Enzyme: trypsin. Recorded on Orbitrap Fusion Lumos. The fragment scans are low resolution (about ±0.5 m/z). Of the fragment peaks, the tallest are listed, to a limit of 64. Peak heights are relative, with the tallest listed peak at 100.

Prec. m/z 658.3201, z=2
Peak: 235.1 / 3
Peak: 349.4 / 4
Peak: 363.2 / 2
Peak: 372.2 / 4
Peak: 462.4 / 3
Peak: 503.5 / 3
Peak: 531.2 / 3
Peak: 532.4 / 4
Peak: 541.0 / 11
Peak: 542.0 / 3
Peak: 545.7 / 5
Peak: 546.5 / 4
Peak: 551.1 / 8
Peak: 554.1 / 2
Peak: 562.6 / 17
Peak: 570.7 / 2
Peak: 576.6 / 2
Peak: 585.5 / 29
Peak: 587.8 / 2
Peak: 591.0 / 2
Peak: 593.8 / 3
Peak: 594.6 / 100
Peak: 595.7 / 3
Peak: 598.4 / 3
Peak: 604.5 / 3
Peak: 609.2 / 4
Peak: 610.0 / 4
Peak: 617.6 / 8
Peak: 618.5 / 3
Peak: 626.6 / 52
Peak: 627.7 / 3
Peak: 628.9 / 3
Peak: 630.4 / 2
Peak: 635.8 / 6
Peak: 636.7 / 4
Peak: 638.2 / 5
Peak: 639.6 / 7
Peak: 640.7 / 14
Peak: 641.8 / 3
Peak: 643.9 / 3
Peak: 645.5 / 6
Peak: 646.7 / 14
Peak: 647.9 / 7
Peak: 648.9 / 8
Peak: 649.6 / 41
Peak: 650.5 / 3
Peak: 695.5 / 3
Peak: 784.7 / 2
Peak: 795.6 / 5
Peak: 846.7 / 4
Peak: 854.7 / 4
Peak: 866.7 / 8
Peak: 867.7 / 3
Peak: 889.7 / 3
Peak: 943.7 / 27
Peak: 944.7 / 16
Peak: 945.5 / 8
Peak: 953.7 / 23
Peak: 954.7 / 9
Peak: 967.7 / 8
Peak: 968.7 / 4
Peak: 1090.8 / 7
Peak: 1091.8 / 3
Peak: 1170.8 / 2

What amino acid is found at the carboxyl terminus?
Lysine, written K.

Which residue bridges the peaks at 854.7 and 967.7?
The gap is 113.0, which matches leucine or isoleucine (L/I), residue mass 113.1.

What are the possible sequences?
{"GAPHSASM(ox)VLSDK": "secure, 99%"}

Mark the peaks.
mz,ion
594.6,y11^2
649.6,p-H2O^2
585.5,b12^2 or y11-H2O^2
953.7,y9
954.7,y9 13C
967.7,b10
866.7,y8
1090.8,y10
795.6,y7
349.4,y3
854.7,b9
968.7,b10 13C
867.7,y8 13C
1091.8,y10 13C
462.4,y4
503.5,b6-H2O
1170.8,y11-NH3